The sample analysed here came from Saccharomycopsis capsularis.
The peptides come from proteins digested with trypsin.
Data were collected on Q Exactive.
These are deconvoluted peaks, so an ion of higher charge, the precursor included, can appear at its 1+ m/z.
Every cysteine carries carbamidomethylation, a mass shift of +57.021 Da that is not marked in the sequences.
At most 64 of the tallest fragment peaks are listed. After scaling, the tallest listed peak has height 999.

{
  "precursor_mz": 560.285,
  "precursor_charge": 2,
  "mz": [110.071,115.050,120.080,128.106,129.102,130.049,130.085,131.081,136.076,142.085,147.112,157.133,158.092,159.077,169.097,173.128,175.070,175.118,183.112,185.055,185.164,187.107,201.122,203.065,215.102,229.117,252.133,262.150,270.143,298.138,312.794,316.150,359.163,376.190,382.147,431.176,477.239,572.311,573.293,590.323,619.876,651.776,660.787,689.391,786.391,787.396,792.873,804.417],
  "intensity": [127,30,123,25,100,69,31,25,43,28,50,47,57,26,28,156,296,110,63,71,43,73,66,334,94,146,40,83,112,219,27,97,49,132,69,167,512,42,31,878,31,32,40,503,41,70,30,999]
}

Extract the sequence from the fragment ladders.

The precursor has m/z 560.285 and charge 2+, which gives a neutral mass of 1118.555 Da.

The y series is read from the C-terminus and starts from water plus a proton (19.018):
y1 175.118: +156.100 = R
y2 262.150: +87.032 = S
y3 376.190: +114.040 = N
y4 477.239: +101.049 = T
y5 590.323: +113.084 = L/I
y6 689.391: +99.068 = V
y7 804.417: +115.026 = D
End of the y ladder to MH+: 315.15 = a stretch that the mass alone does not identify

The b ladder begins at 1.007 (a proton) and is read from the N-terminus:
b2 203.065: +202.058 = perhaps A + M, or D + S (order unknown)
b3 316.150: +113.085 = L/I
b4 431.176: +115.026 = D

Putting the steps together: [gap 202.058]LDVLTNSR. This is not a full sequence. I and L are not distinguished.

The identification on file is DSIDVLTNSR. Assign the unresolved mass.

DS accounts for the 202.058 gap (calc. 202.059).
The whole peptide comes to 1118.557 Da, against 1118.555 measured.

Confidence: near certain, 99%
Peak labels: 175.118 is y1, 262.150 is y2, 376.190 is y3, 477.239 is y4, 590.323 is y5, 689.391 is y6, 804.417 is y7, 203.065 is b2, 316.150 is b3, 431.176 is b4, 158.092 is y1-NH3, 359.163 is y3-NH3, 572.311 is y5-H2O, 573.293 is y5-NH3, 787.396 is y7-NH3, 185.055 is b2-H2O, 298.138 is b3-H2O, 175.070 is a2, 173.128 is internal-SI-CO, 183.112 is internal-SI-H2O, 187.107 is internal-DV-CO, 201.122 is internal-SI, 215.102 is internal-DV, 229.117 is internal-ID